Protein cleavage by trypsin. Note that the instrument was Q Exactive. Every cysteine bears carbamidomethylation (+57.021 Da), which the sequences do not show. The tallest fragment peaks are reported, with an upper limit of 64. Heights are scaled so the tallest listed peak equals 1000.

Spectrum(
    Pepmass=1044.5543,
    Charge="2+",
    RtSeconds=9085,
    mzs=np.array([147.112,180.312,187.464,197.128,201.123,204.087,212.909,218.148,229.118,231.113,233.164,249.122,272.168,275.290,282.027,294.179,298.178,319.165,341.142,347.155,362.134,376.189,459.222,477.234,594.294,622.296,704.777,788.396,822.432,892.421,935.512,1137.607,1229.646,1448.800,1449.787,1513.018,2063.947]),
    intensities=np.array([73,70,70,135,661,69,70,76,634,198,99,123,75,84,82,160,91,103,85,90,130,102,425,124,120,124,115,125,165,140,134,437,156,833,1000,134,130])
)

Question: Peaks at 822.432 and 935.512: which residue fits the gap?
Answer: A residue mass of 113.084, that of leucine or isoleucine (L/I), matches the observed gap of 113.080.

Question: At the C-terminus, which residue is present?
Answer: Lysine (K)

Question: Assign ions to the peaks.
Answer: [(147.112, "y1"), (201.123, "a2"), (218.148, "y2"), (229.118, "b2"), (231.113, "FT-H2O internal"), (249.122, "FT internal"), (376.189, "b3"), (459.222, "b4-H2O"), (477.234, "b4"), (622.296, "b5-H2O"), (822.432, "y7"), (935.512, "y8"), (1137.607, "y10"), (1448.800, "y13")]

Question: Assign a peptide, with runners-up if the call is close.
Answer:
  DLFTYPTITTLSQFIEAK: 0.99

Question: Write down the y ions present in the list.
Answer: y1, y2, y7, y8, y10 and y13.

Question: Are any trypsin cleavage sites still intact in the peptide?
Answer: Missed sites: 0.

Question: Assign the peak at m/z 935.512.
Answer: The signal at m/z 935.512 is annotated y8: the last 8 residues (LSQFIEAK), charge 1+.